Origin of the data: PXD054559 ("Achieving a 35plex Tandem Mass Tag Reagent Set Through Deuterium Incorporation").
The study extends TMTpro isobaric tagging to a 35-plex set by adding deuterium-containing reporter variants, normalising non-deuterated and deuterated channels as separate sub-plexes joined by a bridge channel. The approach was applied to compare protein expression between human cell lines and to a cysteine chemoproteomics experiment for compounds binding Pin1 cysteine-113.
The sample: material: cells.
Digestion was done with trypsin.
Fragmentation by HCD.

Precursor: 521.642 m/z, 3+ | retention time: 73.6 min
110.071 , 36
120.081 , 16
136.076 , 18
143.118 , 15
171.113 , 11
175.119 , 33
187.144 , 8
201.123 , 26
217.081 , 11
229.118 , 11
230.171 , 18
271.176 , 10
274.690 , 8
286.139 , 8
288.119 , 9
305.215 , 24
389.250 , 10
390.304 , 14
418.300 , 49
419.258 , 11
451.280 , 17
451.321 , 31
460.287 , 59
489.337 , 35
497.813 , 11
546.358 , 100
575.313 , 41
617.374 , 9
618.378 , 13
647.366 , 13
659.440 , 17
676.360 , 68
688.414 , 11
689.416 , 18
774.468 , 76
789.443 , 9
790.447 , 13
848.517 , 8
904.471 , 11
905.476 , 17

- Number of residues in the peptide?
  12 residues.

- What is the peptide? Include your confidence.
  #1 [+304.2071]-LAGLDITDATLR	99%

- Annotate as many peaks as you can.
  143.118 int(GL-CO); 171.113 int(GL); 175.119 y1; 201.123 int(LD-CO); 217.081 int(TD); 229.118 int(LD); 271.176 y2-NH3; 286.139 int(GLD); 288.119 int(TDA); 305.215 cleaved tag; 389.250 y3; 390.304 a1; 418.300 b1; 460.287 y4; 489.337 b2; 546.358 b3; 575.313 y5; 659.440 b4; 676.360 y6; 774.468 b5; 789.443 y7; 904.471 y8

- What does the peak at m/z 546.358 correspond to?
  mz=546.358; ion=b3; description=the first 3 residues (LAG), charge 1+